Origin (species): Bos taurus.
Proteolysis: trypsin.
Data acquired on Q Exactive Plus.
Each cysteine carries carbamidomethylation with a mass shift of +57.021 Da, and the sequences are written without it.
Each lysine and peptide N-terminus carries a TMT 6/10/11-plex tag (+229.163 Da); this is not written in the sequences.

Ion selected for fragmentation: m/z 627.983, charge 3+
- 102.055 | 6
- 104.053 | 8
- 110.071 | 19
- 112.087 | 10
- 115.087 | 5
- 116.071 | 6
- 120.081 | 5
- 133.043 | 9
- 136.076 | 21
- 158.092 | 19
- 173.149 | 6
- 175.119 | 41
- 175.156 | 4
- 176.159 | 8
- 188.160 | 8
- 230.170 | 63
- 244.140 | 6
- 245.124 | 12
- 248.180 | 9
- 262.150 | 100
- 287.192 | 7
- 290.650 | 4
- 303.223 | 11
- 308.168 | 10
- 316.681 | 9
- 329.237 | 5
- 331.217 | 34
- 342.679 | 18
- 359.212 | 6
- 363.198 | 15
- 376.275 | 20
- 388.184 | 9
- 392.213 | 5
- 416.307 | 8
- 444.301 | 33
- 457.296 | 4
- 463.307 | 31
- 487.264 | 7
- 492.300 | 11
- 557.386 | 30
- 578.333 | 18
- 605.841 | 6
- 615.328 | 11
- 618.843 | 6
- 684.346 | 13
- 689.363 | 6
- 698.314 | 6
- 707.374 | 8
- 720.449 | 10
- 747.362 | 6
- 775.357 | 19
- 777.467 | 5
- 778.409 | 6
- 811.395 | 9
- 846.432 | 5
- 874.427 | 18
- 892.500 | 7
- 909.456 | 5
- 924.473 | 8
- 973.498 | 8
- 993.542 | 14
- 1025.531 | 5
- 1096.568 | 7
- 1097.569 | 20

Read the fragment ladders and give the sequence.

The precursor at m/z 627.983 with charge 3+ has a neutral mass of 1880.927 Da.

y ions, from the C-terminus, starting at water plus a proton (19.018):
y1 376.275: +357.257 = K(+229.16)
y2 463.307: +87.032 = S
y3 578.333: +115.026 = tentatively D
y4 707.374: +129.041 = E
y5 778.409: +71.035 = A
y6 909.456: +131.047 = M
Difference between MH+ and the last y ion: 972.48 = a gap, left open

From a start of one proton (1.007), the b ions read from the N-terminal end:
b1 359.212: +358.205 = E with the terminal +229.16
b3 615.328: +256.116 = tentatively Q + Q
b4 775.357: +160.029 = C(+57.02)
b5 874.427: +99.070 = V
b6 973.498: +99.071 = V

So far the sequence reads E<gap 256.116>CVVMAE<gap 115.026>SK, with masses in place of the unread parts.

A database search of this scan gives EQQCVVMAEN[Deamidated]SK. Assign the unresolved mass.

QQ weighs 256.117, for the gap of 256.116.
N[Deamidated] weighs 115.027, for the gap of 115.026.
Its calculated mass is 1880.938 Da, and the precursor gives 1880.927.

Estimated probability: 0.90
Fragment assignments:
  102.055 E immonium
  104.053 M immonium
  133.043 C(cam) immonium
  230.170 whole tag
  331.217 a1+
  359.212 b1+
  376.275 y1+
  463.307 y2+
  578.333 y3+
  615.328 b3+
  689.363 y4-H2O+
  707.374 y4+
  747.362 a4+
  775.357 b4+
  778.409 y5+
  846.432 a5+
  874.427 b5+
  909.456 y6+
  973.498 b6+